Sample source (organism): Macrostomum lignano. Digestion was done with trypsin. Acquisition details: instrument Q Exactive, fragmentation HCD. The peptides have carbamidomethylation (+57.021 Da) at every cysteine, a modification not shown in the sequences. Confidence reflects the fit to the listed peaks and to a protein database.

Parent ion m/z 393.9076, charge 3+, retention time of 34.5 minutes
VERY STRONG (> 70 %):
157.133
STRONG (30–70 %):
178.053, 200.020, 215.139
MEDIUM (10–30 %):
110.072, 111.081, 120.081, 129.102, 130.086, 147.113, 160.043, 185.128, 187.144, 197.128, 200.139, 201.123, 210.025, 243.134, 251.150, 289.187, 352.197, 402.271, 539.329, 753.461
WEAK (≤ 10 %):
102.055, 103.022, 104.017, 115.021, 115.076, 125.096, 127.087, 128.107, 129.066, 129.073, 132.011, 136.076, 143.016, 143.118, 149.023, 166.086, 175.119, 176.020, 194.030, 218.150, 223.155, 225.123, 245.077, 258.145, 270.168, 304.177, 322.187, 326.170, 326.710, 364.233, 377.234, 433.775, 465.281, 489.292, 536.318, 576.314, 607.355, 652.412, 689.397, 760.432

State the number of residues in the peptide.
Residues: 11.

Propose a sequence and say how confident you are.
1) AIELTIHLAAK	99%

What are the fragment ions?
157.13: a2+, 539.33: y5+, 147.11: y1+, 129.10: y1-H2O+, 185.13: b2+, 110.07: H immonium, 200.14: y2-H2O+, 130.09: y1-NH3+, 402.27: y4+, 753.46: y7+, 201.12: y2-NH3+, 289.19: y3+, 352.20: int(TIH), 218.15: y2+, 270.17: y5++, 465.28: int(LTIH), 102.06: E immonium, 322.19: int(HLA), 652.41: y6+, 377.23: y7++, 489.29: y9-H2O++, 326.71: y6++, 364.23: int(IHL), 760.43: b7-H2O+, 433.78: y8++

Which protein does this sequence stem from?
Receptor protein-tyrosine kinase (A0A1I8GUD0), residues 3589 to 3599; the same sequence is also encoded elsewhere (other genes: 3).

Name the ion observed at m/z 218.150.
The peak at m/z 218.150 is assigned to y2+, which represents the last 2 residues (AK), charge 1+.

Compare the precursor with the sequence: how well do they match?
Theoretical m/z = 393.9080, thus error = -1.1 ppm.

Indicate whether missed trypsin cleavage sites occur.
There are none.